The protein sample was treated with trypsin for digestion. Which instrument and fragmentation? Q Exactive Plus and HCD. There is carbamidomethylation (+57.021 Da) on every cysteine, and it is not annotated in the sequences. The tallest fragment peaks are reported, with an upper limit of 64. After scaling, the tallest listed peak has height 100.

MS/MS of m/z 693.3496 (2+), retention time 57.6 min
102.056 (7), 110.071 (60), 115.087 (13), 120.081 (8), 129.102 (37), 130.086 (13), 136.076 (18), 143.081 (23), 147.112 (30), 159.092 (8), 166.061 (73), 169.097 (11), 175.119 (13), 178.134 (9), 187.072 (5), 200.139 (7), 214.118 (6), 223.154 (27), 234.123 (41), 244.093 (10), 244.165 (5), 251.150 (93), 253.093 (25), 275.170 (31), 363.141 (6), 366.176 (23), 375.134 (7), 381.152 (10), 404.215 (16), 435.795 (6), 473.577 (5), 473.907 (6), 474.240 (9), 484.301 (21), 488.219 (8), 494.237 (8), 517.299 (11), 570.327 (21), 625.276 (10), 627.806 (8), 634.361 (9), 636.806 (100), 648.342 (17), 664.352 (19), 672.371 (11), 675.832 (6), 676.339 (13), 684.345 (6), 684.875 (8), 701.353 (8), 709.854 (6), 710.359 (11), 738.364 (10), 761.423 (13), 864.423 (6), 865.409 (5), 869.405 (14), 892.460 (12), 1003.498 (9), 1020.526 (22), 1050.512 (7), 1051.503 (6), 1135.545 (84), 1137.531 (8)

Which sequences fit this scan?
IHDQMIMLEGAK
Posterior probability: 99%

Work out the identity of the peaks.
102.06	imm. E
110.07	imm. H
129.10	y1-H2O
130.09	y1-NH3
147.11	y1
187.07	int EG
200.14	y2-H2O
223.15	a2
244.09	int DQ
251.15	b2
253.09	int HD
275.17	y3
366.18	b3
375.13	int DQM
381.15	int HDQ
404.22	y4
488.22	int DQMI
494.24	b4
517.30	y5
625.28	b5
627.81	y11-H2O(2+)
636.81	y11(2+)
648.34	y6
684.35	prec-H2O(2+)
738.36	b6
761.42	y7
869.41	b7
892.46	y8
1003.50	y9-NH3
1020.53	y9
1135.55	y10

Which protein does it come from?
Uncharacterized protein (AXG93_763s1000, A0A176WPL4), residues 83 to 94.